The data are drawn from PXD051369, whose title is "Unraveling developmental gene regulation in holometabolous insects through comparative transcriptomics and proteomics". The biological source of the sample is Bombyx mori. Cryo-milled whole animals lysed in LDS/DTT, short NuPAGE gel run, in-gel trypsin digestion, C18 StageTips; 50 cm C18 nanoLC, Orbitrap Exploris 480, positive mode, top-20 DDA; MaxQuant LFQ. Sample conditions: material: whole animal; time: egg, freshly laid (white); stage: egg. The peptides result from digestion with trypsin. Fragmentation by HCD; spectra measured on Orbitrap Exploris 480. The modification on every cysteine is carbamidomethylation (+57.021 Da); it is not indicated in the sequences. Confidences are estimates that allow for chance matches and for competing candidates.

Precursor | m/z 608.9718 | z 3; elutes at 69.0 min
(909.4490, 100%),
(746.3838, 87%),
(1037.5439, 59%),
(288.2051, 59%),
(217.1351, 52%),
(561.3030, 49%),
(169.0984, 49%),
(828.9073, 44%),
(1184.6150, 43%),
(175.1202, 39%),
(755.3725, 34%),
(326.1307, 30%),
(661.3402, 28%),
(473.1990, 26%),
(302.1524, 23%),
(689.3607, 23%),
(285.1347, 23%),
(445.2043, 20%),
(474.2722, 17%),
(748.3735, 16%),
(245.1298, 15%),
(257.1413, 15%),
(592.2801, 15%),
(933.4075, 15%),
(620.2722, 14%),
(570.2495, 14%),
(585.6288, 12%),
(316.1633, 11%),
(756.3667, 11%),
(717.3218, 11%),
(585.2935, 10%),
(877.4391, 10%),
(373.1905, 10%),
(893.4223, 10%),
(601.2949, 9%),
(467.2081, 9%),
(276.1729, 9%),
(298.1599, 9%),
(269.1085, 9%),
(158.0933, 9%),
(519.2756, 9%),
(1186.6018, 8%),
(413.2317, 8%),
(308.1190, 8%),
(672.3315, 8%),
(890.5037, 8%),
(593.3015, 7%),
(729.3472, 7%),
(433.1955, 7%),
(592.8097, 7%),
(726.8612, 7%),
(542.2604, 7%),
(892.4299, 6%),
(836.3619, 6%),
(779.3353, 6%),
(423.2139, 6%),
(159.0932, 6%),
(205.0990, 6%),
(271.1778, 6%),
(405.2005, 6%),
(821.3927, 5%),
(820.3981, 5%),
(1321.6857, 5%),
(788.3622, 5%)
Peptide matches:
- APFGMHFKYGQSGEIR, very high, 99%
PTMs: none
Elemental formula: C83H121N23O22S
Theoretical neutral mass: 1823.8777 Da
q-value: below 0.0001
Fragment ions:
158.0933	y1-NH3
169.0984	b2
175.1202	y1
205.0990	internal-FG
217.1351	internal-PF-CO
245.1298	internal-PF
257.1413	internal-HF-CO
269.1085	internal-MH
271.1778	y2-NH3
276.1729	internal-FK
285.1347	internal-HF
288.2051	y2
298.1599	b3-H2O
302.1524	internal-PFG
326.1307	internal-GMH
373.1905	b4
413.2317	internal-HFK
433.1955	internal-PFGM
473.1990	internal-FGMH
474.2722	y4
519.2756	y9++
561.3030	y5
570.2495	internal-PFGMH
585.2935	y15+++
585.6288	y15+++ M+1
592.8097	y10++
661.3402	y11++
672.3315	y6-NH3
689.3607	y6
717.3218	internal-PFGMHF
726.8612	y12++
746.3838	y7
755.3725	y13++
788.3622	b7
820.3981	y14-NH3++
828.9073	y14++
877.4391	y15++
892.4299	y8-NH3
909.4490	y8
1037.5439	y9
1184.6150	y10
1321.6857	y11